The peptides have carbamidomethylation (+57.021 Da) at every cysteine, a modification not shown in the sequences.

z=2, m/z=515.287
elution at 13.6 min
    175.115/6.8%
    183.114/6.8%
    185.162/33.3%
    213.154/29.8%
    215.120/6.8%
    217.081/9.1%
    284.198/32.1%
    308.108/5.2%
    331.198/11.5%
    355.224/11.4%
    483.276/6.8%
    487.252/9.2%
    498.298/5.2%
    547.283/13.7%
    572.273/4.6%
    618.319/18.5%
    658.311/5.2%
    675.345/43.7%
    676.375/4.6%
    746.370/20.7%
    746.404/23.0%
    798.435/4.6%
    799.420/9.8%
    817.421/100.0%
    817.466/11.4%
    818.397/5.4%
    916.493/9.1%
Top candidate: LVAAGASEVGR
Confidence in the match: almost certain
Chemical formula: C43H76N14O15 | Calculated monoisotopic mass: 1028.5615 Da | Matched intensity: 67% | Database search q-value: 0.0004 | Measured neutral mass: 1028.559 Da | Order not shown by the fragments: S7-V9, G10-R11
Peak identities:
185.162	a2
217.081	int. SE
284.198	b3
547.283	y5
618.319	y6
658.311	y7-17
675.345	y7
746.370	y8
798.435	b9
799.420	y9-18
817.421	y9
916.493	y10

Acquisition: The sample: organism: Mycobacterium bovis BCG; medium: Sauton medium; extract: SDS-PAGE gel band, in-gel trypsin digest. Protease used: trypsin. The instrument was TripleTOF 5600.